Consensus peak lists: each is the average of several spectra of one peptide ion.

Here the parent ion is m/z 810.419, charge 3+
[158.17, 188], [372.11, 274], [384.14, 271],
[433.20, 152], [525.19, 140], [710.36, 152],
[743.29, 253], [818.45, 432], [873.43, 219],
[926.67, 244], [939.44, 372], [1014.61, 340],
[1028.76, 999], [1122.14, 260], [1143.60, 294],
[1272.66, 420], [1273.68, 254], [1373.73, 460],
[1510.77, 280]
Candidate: GMNAWLFVHTEEVPAALKPYR
ID confidence: high, 90%
Other possibilities: none
Modifications: none | Molecular formula: C113H169N29O29S | Theoretical neutral mass: 2428.2362 Da | Share of listed intensity explained: 65% | Bonds covered: 7 of 20 | Order not shown by the fragments: G1-A4, W5-V8, V13-P14, A15-R21
What each peak is: {"1028.76": "y17²⁺", "1373.73": "y12", "818.45": "y7", "1272.66": "y11", "1014.61": "y9", "1143.60": "y10", "1510.77": "y13", "1273.68": "y11 isotope", "926.67": "y16-H2O²⁺", "158.17": "y1-NH3"}

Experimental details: Sample species: Zea mays. Fragmentation: HCD. Fragments were measured at unit resolution, so match them within 0.5 m/z.